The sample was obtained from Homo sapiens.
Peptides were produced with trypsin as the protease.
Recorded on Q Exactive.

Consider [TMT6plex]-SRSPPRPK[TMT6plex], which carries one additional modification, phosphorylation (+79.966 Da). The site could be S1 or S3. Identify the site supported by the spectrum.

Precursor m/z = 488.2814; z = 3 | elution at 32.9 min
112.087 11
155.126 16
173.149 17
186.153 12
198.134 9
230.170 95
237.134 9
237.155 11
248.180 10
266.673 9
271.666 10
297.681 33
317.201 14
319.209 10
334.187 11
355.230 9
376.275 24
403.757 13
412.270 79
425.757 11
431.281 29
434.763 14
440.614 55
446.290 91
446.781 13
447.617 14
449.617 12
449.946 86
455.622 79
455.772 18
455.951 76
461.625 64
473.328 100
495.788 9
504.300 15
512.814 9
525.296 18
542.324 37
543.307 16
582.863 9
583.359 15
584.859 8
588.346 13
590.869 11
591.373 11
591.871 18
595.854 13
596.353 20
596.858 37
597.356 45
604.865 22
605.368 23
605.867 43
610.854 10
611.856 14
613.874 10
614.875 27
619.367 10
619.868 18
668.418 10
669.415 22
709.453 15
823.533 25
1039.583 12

Putting the modification on S3 matches b2(2+) at 237.155 and b1 at 317.201; putting it on S1 does not. Assigned site S3: [TMT6plex]-SRS[Phospho]PPRPK[TMT6plex].

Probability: 99%
Peak assignments:
| m/z | ion |
|---|---|
| 473.328 | y2 |
| 230.170 | whole tag |
| 455.622 | prec-H3PO4(3+) |
| 412.270 | y5(2+) |
| 542.324 | b3-H3PO4 |
| 823.533 | y5 |
| 376.275 | y1 |
| 709.453 | y4-NH3 |
| 317.201 | b1 |
| 403.757 | y5-NH3(2+) |
| 446.781 | y6-H3PO4(2+) |
| 237.155 | b2(2+) |
| 112.087 | immonium R-NH3 |
| 271.666 | b3-H3PO4(2+) |
| 355.230 | y4-NH3(2+) |